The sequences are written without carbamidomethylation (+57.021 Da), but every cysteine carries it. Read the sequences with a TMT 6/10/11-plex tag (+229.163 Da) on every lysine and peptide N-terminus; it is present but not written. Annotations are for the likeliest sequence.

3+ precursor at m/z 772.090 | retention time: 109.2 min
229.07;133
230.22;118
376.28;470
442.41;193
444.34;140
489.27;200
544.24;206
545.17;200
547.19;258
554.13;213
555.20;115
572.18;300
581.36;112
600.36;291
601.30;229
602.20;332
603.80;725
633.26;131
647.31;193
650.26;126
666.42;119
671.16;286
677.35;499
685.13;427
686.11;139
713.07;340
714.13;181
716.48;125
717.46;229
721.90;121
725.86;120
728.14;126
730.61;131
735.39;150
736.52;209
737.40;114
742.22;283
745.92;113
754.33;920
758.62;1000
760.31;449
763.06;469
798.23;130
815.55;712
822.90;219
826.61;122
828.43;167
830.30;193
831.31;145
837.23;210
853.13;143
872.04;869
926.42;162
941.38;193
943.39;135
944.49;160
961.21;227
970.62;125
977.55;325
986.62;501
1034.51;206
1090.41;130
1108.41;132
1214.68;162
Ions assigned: y2 +PL at 229.07, y5 +QTN at 572.18, y6 +L at 685.13, y7 +L at 798.23, y8 +Y at 961.21, y9 +F at 1108.41, b5 at 837.23, b8 2+ +QQL at 603.80, b9 2+ +F at 677.35, b10 2+ +Y at 758.62, b11 2+ +L at 815.55, b12 2+ +L at 872.04, b14 2+ +QT at 986.62, y5-H2O at 554.13, b14-H2O 2+ at 977.55, b15-H2O 2+ at 1034.51, y6 13C at 686.11
Candidate sequences:
- TLETYQQLFYLLQTNPL	0.90
Modifications: only the fixed ones; Chemical formula: C106[13C]4H169N22[15N]O31; Monoisotopic mass: 2313.2459 Da; Intensity explained: 41%; Bond coverage: 8 of 16; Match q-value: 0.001; From protein: Ras GTPase-activating-like protein IQGAP2 (IQGAP2, Q13576); Residues whose order the peaks leave open: T1-Y5, Q6-L8, Q13-T14, P16-L17

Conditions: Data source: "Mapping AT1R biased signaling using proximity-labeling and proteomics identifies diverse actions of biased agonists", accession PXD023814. Sample source (organism): Homo sapiens. Protease for the digest: trypsin. Spectra were acquired by CID fragmentation. Expect fragment mass errors of up to 0.5 m/z.